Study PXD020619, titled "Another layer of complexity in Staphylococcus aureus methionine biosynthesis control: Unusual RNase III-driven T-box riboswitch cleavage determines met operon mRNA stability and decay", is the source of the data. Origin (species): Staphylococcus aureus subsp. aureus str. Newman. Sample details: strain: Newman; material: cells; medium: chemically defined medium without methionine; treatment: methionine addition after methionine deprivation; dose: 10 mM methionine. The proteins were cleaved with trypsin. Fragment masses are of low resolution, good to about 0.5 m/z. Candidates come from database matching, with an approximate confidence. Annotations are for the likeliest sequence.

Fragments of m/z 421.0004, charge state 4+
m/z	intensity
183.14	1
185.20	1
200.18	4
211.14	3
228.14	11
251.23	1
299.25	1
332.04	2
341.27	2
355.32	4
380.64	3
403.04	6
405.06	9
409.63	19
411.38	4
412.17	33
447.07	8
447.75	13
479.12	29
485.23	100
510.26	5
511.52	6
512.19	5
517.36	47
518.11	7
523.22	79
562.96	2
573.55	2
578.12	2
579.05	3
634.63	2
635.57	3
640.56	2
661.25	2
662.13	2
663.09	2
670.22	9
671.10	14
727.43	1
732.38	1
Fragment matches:
ion	m/z
y10++	510.26
y11++	579.05
y12++	635.57
y13++	671.10
y13+++	447.75
y15+++	523.22
b2	228.14
b4	412.17
b9++	479.12
b2-NH3	211.14
a2	200.18
Sequence: INIAIHTGK(+8)PGM(ox)VIGK(+8) (prob. 0.85); anything else (prob. 0.15)
Modifications: a heavy SILAC label on K9, oxidation on M12 and a heavy SILAC label on K16; Formula: C62[13C]12H129N17[15N]4O20S; Monoisotopic mass: 1679.9727 Da; Backbone bonds with an ion: 7 of 15; Source protein: Small ribosomal subunit protein uS3 (rpsC, A6QJ86); Residues: 63-78; Species: Staphylococcus aureus; Order not shown by the fragments: T7-K9, P10-K16